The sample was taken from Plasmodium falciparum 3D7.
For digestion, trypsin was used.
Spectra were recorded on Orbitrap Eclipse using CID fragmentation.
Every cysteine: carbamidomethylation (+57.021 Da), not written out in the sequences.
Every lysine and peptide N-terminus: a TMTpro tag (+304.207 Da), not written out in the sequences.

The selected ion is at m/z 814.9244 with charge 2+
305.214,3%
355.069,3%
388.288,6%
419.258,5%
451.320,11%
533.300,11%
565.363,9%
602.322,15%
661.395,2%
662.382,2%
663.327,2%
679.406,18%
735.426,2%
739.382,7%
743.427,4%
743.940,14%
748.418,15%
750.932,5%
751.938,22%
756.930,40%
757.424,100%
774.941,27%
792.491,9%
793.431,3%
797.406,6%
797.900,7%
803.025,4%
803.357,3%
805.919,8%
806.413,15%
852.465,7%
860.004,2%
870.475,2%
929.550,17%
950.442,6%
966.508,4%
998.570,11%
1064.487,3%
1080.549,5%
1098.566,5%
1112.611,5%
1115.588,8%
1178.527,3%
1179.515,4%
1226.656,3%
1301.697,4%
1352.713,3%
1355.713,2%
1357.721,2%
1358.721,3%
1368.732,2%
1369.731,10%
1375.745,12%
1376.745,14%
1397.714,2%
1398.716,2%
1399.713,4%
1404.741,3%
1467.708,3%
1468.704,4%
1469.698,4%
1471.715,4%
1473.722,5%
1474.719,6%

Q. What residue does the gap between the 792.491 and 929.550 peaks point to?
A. Observed difference: 137.059. Matching residue: histidine (H). Residue mass: 137.059.

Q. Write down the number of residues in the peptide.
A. The peptide has 8 residues.

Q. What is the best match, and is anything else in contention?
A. NNS[Phospho]HINNK
Confidence: firm, 99%
Also possible: n/a

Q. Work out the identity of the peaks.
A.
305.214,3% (cleaved tag)
355.069,3% (?)
388.288,6% (?)
419.258,5% (b1)
451.320,11% (y1)
533.300,11% (b2)
565.363,9% (y2)
602.322,15% (b3-H3PO4)
661.395,2% (y3-H2O)
662.382,2% (y3-NH3)
663.327,2% (?)
679.406,18% (y3)
735.426,2% (?)
739.382,7% (b4-H3PO4)
743.427,4% (?)
743.940,14% (?)
748.418,15% (?)
750.932,5% (?)
751.938,22% (?)
756.930,40% (?)
757.424,100% (?)
774.941,27% (?)
792.491,9% (y4)
793.431,3% (?)
797.406,6% (?)
797.900,7% (?)
803.025,4% (?)
803.357,3% (?)
805.919,8% (parent-H2O^2)
806.413,15% (parent-NH3^2)
852.465,7% (b5-H3PO4)
860.004,2% (?)
870.475,2% (?)
929.550,17% (y5)
950.442,6% (b5)
966.508,4% (b6-H3PO4)
998.570,11% (y6-H3PO4)
1064.487,3% (b6)
1080.549,5% (b7-H3PO4)
1098.566,5% (?)
1112.611,5% (y7-H3PO4)
1115.588,8% (?)
1178.527,3% (b7)
1179.515,4% (?)
1226.656,3% (?)
1301.697,4% (?)
1352.713,3% (?)
1355.713,2% (?)
1357.721,2% (?)
1358.721,3% (?)
1368.732,2% (?)
1369.731,10% (?)
1375.745,12% (?)
1376.745,14% (?)
1397.714,2% (?)
1398.716,2% (?)
1399.713,4% (?)
1404.741,3% (?)
1467.708,3% (?)
1468.704,4% (?)
1469.698,4% (?)
1471.715,4% (?)
1473.722,5% (?)
1474.719,6% (?)

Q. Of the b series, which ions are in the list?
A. b1, b2, b5, b6 and b7.